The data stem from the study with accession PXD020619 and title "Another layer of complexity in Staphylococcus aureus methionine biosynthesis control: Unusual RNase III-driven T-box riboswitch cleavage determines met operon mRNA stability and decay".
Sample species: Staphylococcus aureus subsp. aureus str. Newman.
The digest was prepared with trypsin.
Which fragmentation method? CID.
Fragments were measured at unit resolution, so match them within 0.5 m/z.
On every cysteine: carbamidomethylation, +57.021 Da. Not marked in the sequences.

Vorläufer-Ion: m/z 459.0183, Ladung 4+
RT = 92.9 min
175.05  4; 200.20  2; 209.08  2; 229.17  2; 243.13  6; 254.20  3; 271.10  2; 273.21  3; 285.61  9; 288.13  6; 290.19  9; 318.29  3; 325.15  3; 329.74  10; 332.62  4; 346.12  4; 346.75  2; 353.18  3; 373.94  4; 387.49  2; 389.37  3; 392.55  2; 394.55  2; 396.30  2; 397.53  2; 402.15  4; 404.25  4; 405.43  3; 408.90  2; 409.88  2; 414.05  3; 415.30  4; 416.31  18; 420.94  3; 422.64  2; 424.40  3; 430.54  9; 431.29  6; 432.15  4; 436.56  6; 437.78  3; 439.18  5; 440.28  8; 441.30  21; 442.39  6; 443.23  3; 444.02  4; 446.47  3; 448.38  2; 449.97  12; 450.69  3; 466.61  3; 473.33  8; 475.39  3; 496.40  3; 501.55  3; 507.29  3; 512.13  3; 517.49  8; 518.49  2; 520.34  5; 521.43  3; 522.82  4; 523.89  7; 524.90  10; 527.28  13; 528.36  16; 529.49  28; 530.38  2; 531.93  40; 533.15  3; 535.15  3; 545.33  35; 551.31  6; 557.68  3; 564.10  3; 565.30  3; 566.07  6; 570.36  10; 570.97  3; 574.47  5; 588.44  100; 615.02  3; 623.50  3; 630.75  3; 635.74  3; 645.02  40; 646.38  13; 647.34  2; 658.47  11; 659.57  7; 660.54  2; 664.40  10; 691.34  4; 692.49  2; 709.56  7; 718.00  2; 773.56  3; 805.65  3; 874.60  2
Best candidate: YKLDKDSVILLEQIR
Confidence: very strong
Monoisotopic mass: 1832.0407 Da | Error: +1.8 ppm | Matched intensity: 42% | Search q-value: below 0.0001 | Source protein: Endoribonuclease MazF (mazF, A6QIR4) | Protein's organism: Staphylococcus aureus | Measured neutral mass: 1832.044 Da | Order taken from the database: Y1-D4, K5-I9, Q13-R15
Labelled peaks: 416.31 -> y3 | 545.33 -> y4 | 658.47 -> y5 | 329.74 -> y5^2 | 520.34 -> b4 | 531.93 -> b9^2 | 588.44 -> b10^2 | 645.02 -> b11^2 | 430.54 -> b11^3 | 473.33 -> b12^3 | 528.36 -> y4-NH3